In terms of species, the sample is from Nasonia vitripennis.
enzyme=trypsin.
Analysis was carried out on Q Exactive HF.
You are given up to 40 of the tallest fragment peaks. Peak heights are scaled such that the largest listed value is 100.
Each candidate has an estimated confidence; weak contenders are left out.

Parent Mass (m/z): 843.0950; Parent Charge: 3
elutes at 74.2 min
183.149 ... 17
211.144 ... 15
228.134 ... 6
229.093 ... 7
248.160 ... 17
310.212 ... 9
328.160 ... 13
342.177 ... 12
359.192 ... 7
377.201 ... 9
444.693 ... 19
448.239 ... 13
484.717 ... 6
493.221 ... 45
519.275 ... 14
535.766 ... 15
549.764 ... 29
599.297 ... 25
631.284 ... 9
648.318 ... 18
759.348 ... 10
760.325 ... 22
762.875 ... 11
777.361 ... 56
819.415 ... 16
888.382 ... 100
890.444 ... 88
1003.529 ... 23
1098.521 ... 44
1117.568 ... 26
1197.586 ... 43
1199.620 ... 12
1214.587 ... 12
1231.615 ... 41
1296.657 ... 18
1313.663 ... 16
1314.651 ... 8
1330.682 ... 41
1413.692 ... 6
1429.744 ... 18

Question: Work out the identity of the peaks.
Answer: 183.149 int. PL-CO; 211.144 int. PL; 228.134 int. NL; 229.093 int. NN; 248.160 y2; 310.212 int. PLV; 328.160 int. VNN; 342.177 int. NNL; 359.192 y3-H2O; 377.201 y3; 444.693 b7++; 448.239 y4; 493.221 b8++; 519.275 y5; 549.764 b9++; 599.297 b10++; 631.284 b5; 648.318 y6; 759.348 y7-H2O; 760.325 b6; 762.875 b13++; 777.361 y7; 819.415 b14++; 888.382 b7; 890.444 y8; 1003.529 y9; 1098.521 b9; 1117.568 y10; 1197.586 b10; 1214.587 y11-NH3; 1231.615 y11; 1296.657 b11; 1313.663 y12-NH3; 1330.682 y12; 1429.744 y13

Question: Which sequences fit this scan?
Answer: TTQHYEQPLVVNNLIEEAAETK
Match probability: 99%